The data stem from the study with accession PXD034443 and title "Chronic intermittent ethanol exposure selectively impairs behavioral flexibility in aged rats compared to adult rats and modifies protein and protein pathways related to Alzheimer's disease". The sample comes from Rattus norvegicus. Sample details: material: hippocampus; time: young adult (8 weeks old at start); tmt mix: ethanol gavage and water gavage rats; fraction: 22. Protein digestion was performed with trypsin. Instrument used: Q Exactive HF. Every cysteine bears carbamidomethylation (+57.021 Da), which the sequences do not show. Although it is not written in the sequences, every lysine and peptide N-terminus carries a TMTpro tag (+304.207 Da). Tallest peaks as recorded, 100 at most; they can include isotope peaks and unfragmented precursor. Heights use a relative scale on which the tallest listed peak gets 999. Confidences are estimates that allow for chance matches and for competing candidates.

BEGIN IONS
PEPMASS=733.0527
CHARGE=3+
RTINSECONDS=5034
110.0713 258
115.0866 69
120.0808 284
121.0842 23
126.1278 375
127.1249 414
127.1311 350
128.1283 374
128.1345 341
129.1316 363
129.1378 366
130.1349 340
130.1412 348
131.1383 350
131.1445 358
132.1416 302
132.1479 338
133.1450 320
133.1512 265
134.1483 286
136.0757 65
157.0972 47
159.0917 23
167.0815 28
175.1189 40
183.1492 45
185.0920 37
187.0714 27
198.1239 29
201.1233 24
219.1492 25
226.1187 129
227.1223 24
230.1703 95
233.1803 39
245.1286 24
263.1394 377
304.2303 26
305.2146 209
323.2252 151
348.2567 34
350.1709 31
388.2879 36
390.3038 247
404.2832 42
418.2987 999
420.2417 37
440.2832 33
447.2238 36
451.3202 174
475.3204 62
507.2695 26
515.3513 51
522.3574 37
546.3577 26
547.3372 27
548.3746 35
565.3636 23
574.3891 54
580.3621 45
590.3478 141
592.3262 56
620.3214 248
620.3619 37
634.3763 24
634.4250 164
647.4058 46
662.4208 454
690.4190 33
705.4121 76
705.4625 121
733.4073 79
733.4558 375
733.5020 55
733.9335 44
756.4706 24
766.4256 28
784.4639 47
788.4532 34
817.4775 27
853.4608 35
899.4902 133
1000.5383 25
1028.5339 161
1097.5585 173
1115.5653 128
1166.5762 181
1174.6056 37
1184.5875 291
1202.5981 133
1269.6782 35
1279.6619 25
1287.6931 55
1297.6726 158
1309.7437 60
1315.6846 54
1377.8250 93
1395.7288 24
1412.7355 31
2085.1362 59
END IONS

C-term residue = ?
Residue: phenylalanine (F).

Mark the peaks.
b1 at 418.2987, reporter at 127.1249, y2 at 263.1394, reporter at 126.1278, reporter at 128.1283, reporter at 129.1378, reporter at 129.1316, reporter at 131.1445, reporter at 127.1311, reporter at 131.1383, reporter at 130.1412, reporter at 128.1345, reporter at 130.1349, reporter at 132.1479, reporter at 133.1450, reporter at 132.1416, b8-H2O at 1184.5875, reporter at 134.1483, imm(F) at 120.0808, reporter at 133.1512, imm(H) at 110.0713, a1 at 390.3038, tag ion at 305.2146, b7-H2O at 1097.5585, b6 at 1028.5339, b9-H2O at 1297.6726, b5 at 899.4902, b8 at 1202.5981, int PQ at 226.1187, b7 at 1115.5653, a9 at 1287.6931, b9 at 1315.6846, int PS-CO at 157.0972, b4 at 784.4639, b3 at 647.4058, int PS at 185.0920, a8 at 1174.6056, y4 at 447.2238, b10 at 1412.7355, y3 at 350.1709, int PQ-CO at 198.1239, int PS-H2O at 167.0815, b2 at 546.3577, a6 at 1000.5383, int SL at 201.1233, int PQ M+1 at 227.1223, a4 at 756.4706, y2-H2O at 245.1286, imm(F) M+1 at 121.0842

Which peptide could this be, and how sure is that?
LQTHDESSLPLPQPSPF
Probability: 99%
Could also be: n/a

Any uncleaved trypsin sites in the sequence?
The peptide contains none.

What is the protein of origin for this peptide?
Regulating synaptic membrane exocytosis protein 1 (Rims1, Q9JIR4), residues 881 to 897.

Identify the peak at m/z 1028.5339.
The m/z 1028.5339 peak is b6, meaning the first 6 residues (LQTHDE), charge 1+.

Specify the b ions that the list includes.
b1, b2, b3, b4, b5, b6, b7, b8, b9 and b10.